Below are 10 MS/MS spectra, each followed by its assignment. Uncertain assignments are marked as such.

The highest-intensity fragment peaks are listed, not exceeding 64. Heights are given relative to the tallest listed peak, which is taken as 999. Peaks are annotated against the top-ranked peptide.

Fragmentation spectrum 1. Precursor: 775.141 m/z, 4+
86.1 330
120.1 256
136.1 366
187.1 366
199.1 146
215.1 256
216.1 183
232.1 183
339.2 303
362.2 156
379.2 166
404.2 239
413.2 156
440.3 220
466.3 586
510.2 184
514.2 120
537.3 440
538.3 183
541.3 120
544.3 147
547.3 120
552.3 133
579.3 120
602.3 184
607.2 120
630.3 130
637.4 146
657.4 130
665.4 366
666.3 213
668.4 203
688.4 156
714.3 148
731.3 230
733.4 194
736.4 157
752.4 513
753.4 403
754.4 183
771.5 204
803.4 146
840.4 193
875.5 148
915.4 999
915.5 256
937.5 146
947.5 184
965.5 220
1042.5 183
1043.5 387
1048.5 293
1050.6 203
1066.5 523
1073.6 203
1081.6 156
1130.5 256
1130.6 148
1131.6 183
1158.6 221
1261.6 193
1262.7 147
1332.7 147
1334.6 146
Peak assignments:
466.3,y4
537.3,y5
665.4,y6
752.4,y7
915.4,y8
1043.5,y9
1130.5,y10
1261.6,y11
1332.7,y12
602.3,b6
731.3,b7
965.5,b9
1066.5,b10
947.5,b9-18
1048.5,b10-18
362.2,a4
937.5,a9
86.1,imm. L/I
120.1,imm. F
136.1,imm. Y
538.3,y5 13C
1262.7,y11 13C
Peptide candidates:
#1 AGTC[Carbamidomethyl]VLEYATPLQTLFAMSQYSQAGFSR - good, 90%
Chemical formula: C137H209N35O43S2; Explained intensity: 48%; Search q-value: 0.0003; Source protein: Stimulator of interferon genes protein (STING1, Q86WV6); Organism: Homo sapiens; Neutral mass: 3096.535 Da

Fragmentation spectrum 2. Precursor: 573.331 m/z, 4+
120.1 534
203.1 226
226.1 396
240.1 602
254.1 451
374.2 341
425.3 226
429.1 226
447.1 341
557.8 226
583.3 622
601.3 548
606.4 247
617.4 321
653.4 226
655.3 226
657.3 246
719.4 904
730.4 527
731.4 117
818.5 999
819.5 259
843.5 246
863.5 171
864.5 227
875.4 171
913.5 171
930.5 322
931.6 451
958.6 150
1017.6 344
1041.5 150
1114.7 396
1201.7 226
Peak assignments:
425.3,y3
583.3,y5
730.4,y6
843.5,y7
930.5,y8
1017.6,y9
1114.7,y10
557.8,y10^2
1201.7,y11
601.3,y11^2
653.4,b7
863.5,b9
913.5,y8-17
240.1,b3-18
958.6,b10-18
120.1,imm. F
731.4,y6 13C
Peptide candidates:
#1 GTVLPQGPLLLSPSSLFSALHR - good, 90%
Chemical formula: C105H172N28O29; Explained intensity: 48%; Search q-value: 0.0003; Source protein: Phosphatidate phosphatase LPIN1 (LPIN1, Q14693); Organism: Homo sapiens; Neutral mass: 2289.295 Da

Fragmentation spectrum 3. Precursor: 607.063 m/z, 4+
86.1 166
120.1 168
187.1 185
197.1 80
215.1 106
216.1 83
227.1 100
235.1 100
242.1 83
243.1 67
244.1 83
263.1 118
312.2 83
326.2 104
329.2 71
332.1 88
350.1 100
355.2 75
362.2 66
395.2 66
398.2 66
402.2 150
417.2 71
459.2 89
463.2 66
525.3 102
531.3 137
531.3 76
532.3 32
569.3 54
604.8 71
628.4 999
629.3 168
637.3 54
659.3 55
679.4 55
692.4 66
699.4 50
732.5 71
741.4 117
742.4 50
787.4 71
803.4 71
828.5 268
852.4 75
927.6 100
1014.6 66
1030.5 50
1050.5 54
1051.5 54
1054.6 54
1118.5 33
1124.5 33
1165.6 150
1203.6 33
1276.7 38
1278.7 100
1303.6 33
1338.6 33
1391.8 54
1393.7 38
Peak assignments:
402.2,y3
531.3,y4
628.4,y5
741.4,y6
828.5,y7
927.6,y8
1014.6,y9
1276.7,y11
215.1,b2
329.2,b3
525.3,b5
787.4,b7
197.1,b2-18
312.2,b3-17
1393.7,b12-18
187.1,a2
398.2,a4
86.1,imm. L/I
120.1,imm. F
629.3,y5 13C
742.4,y6 13C
Peptide candidates:
#1 TLNPVFDQSFDFSVSLPEVQR - firm, 99%
Chemical formula: C110H165N27O35; Explained intensity: 54%; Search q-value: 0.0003; Source protein: Extended synaptotagmin-2 (ESYT2, A0FGR8); Organism: Homo sapiens; Neutral mass: 2424.223 Da

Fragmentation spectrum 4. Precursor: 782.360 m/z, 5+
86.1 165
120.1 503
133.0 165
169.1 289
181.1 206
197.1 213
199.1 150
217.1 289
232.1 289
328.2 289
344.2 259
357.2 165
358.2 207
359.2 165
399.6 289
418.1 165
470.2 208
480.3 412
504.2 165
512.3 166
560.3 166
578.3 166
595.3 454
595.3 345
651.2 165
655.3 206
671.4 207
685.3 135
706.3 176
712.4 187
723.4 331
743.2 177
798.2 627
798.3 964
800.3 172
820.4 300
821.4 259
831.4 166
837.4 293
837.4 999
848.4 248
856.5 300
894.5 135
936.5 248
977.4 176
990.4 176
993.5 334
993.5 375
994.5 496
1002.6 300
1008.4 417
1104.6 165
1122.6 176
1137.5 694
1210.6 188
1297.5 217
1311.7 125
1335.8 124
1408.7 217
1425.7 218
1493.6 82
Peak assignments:
232.1,y2
480.3,y4
595.3,y5
723.4,y6
837.4,y7
936.5,y8
993.5,y9
1122.6,y10
1425.7,y13
418.1,b3
798.3,b6
399.6,b6^2
1008.4,b8
1137.5,b9
1297.5,b10
1493.6,b12
706.3,y6-17
820.4,y7-17
1104.6,y10-18
1408.7,y13-17
990.4,b8-18
133.0,a1
578.3,b4 or y5-17
86.1,imm. L/I
120.1,imm. F
Peptide candidates:
#1 C[Carbamidomethyl]PC[Carbamidomethyl]C[Carbamidomethyl]YGPLEC[Carbamidomethyl]PVFPTELAFALDTSEGVNQDTFGR - good, 90%
Chemical formula: C169H251N43O56S4; Explained intensity: 50%; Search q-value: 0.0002; Source protein: Collagen alpha-3(VI) chain (COL6A3, P12111); Organism: Homo sapiens; Neutral mass: 3906.764 Da

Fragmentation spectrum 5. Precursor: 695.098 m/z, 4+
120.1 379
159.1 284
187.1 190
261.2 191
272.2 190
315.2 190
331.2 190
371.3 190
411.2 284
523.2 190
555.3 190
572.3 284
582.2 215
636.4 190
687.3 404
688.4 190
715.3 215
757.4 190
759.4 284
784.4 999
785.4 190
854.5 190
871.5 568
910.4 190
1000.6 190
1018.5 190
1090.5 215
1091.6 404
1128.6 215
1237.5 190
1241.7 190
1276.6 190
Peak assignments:
371.3,y3
572.3,y5
687.3,y6
784.4,y7
871.5,y8
1128.6,y10
1241.7,y11
315.2,b6^2
757.4,b7
1090.5,b10
1276.6,b11
555.3,y5-17
854.5,y8-17
120.1,imm. F
159.1,imm. W
688.4,y6 13C
785.4,y7 13C
Peptide candidates:
#1 LDSQNAQGFEWLFLAWSPDNSPVR - good, 90%
Chemical formula: C127H181N33O38; Explained intensity: 61%; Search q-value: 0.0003; Source protein: Twinfilin-2 (TWF2, Q6IBS0); Organism: Homo sapiens; Neutral mass: 2776.363 Da

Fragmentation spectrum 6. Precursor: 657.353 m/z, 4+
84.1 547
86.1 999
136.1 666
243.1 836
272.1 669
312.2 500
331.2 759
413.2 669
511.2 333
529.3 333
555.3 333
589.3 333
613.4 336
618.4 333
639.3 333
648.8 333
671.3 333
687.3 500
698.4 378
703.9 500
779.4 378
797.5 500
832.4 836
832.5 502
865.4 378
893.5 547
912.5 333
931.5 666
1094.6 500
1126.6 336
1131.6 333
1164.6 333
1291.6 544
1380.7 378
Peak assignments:
589.3,y5
832.4,y7
931.5,y8
1094.6,y9
703.9,y12^2
272.1,b3
555.3,b6
797.5,b8
86.1,imm. L/I
136.1,imm. Y
Peptide candidates:
#1 DVGIVALEIYFPSQYVDQAELEK - good, 90%
Chemical formula: C121H184N26O39; Explained intensity: 36%; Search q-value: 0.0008; Source protein: Hydroxymethylglutaryl-CoA synthase, cytoplasmic (HMGCS1, Q01581); Organism: Homo sapiens; Neutral mass: 2625.383 Da

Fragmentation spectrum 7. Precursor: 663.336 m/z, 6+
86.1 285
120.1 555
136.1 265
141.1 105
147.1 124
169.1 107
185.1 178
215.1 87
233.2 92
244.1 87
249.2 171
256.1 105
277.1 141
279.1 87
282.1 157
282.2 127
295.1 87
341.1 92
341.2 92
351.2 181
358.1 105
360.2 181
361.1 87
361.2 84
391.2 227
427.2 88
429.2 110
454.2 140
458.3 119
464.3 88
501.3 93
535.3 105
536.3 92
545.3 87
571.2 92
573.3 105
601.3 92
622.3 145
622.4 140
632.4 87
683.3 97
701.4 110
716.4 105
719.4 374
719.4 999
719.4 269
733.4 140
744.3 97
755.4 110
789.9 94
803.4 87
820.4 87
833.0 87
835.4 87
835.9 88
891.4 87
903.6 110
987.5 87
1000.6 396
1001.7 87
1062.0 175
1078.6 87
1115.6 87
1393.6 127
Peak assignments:
147.1,y1
351.2,y3
464.3,y4
535.3,y5
622.3,y6
719.4,y7
360.2,y7^2
903.6,y9
1000.6,y10
277.1,b2
391.2,b3
755.4,b12^2
835.4,b13^2
701.4,y7-18
501.3,b4-18
1062.0,b18-18^2
249.2,a2
86.1,imm. L/I
120.1,imm. F
136.1,imm. Y
1001.7,y10 13C
Peptide candidates:
#1 YLNQDYEALRNEC[Carbamidomethyl]LEAGTLFQDPSFPAIPSALGFK - good, 90%
Chemical formula: C180H268N44O56S; Explained intensity: 49%; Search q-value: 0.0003; Source protein: Calpain-2 catalytic subunit (CAPN2, P17655); Organism: Homo sapiens; Neutral mass: 3973.972 Da

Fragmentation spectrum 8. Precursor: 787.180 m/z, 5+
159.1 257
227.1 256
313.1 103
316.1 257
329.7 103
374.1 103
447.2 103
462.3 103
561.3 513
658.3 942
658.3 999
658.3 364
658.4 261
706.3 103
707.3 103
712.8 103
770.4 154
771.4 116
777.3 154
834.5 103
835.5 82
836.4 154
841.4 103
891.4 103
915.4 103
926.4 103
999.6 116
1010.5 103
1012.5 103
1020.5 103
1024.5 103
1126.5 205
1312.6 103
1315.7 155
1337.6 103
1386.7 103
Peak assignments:
561.3,y4
658.3,y5
329.7,y5^2
771.4,y6
999.6,y8
1337.6,y24^2
706.3,b6
1315.7,b13
770.4,b15^2
1126.5,b10-18
159.1,imm. W
Peptide candidates:
#1 AFEETQIDIPGGGSHGGSTMSLWEVMQSDLIPEEQR - tentative, 60%
Neutral mass: 3930.864 Da

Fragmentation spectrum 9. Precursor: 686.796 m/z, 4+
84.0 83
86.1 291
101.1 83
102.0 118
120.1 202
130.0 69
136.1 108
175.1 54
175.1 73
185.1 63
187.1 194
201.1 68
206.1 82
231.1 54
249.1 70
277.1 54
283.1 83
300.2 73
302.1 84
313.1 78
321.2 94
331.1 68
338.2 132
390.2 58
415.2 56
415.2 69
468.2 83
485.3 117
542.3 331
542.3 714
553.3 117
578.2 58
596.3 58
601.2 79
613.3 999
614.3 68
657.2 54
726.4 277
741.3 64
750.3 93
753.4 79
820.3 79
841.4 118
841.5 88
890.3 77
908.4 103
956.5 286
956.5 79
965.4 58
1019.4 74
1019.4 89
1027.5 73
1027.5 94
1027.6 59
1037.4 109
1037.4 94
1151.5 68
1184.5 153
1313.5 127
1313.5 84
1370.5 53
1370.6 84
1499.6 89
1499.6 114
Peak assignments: nothing assigned
Peptide candidates: no confident match
Neutral mass: 2743.155 Da

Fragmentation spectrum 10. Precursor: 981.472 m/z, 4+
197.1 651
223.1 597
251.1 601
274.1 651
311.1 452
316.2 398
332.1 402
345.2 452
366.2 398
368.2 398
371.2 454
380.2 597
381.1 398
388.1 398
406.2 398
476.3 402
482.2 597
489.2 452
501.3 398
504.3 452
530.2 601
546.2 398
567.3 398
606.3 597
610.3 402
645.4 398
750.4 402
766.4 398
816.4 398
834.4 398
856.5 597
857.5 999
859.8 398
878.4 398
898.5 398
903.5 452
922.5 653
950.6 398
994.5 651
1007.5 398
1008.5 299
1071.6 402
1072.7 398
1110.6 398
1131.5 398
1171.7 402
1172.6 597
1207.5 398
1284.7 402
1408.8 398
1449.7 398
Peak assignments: nothing assigned
Peptide candidates: not identified
Neutral mass: 3921.859 Da

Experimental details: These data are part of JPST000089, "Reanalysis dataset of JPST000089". The sample was taken from Homo sapiens. Recorded for this sample: strain: TIG-120; material: dermal fibroblast cells. The peptides come from proteins digested with trypsin. Mass spectrometer: TripleTOF 5600. Fragment m/z values are accurate only to about 0.5.